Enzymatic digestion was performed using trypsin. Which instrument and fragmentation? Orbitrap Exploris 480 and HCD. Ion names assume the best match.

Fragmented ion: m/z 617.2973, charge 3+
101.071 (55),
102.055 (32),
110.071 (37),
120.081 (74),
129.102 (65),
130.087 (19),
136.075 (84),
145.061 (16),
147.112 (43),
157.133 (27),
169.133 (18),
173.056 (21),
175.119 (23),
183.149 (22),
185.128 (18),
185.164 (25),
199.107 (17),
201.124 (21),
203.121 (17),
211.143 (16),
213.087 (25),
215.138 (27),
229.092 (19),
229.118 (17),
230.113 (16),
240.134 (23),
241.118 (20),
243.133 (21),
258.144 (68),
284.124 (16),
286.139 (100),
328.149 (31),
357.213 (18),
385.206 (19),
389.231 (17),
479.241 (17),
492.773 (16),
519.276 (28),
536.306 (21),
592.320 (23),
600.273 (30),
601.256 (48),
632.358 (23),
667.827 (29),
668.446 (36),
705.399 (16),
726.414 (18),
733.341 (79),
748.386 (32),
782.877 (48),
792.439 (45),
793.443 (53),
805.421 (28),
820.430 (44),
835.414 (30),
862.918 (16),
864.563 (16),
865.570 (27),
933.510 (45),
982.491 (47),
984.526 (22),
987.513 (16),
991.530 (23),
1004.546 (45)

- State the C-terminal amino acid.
  Lysine, symbol K.

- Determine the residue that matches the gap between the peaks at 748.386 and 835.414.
  The spacing of 87.028 matches serine (S), whose residue mass is 87.032.

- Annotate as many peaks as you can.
  y_1 +K at 147.112, y_4 +FLE at 536.306, y_6 +PD at 748.386, y_7 +S at 835.414, y_8 +F at 982.491, y_12++ at 667.827, y_13++ +M at 733.341, y_14++ +V at 782.877, b_2 +N[Deamidated]G at 173.056, b_3 +L at 286.139, b_4 +V at 385.206, b_12++ at 600.273, y_1-H2O at 129.102, y_1-NH3 at 130.087, y_4-NH3 at 519.276, a_2 at 145.061, a_3 at 258.144, a_4 at 357.213, imm E at 102.055, imm H at 110.071, imm F at 120.081

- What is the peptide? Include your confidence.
  N[Deamidated]GLVMASGHFSPDFLEK (98%)